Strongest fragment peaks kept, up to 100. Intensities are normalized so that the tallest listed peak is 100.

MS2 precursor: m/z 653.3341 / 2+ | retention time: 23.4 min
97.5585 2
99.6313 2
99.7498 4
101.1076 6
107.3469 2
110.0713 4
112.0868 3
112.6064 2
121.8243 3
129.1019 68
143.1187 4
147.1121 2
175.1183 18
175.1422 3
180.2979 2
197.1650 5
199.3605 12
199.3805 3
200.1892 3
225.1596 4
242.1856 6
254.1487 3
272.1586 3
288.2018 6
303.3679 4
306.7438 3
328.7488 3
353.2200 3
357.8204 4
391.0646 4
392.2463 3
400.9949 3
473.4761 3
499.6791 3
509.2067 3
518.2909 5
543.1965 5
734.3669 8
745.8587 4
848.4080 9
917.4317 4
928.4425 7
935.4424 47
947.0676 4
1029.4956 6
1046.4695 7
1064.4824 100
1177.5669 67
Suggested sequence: KLESNSEELTR
Posterior probability: 98%
Theoretical neutral mass: 1304.6572 Da; Error: -2.7 ppm; Share of listed intensity explained: 59%; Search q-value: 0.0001; Protein match: Putative tropomodulin (G4VJX4)
Marked peaks: 101.1076 [a1]; 112.0868 [R-NH3 immonium]; 175.1183 [y1]; 225.1596 [b2-NH3]; 242.1856 [b2]; 353.2200 [b3-H2O]; 518.2909 [y4]; 734.3669 [y6]; 848.4080 [y7]; 935.4424 [y8]; 1046.4695 [y9-H2O]; 1064.4824 [y9]; 1177.5669 [y10]

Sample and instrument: The sample comes from Schistosoma mansoni. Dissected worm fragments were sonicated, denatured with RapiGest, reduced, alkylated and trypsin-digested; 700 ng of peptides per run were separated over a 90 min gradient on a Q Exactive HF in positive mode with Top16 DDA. Conditions of this sample: material: esophageal fragment of adult worm; time: adult, 45 days after mouse infection. Cleaved with trypsin. Data acquired on Q Exactive HF.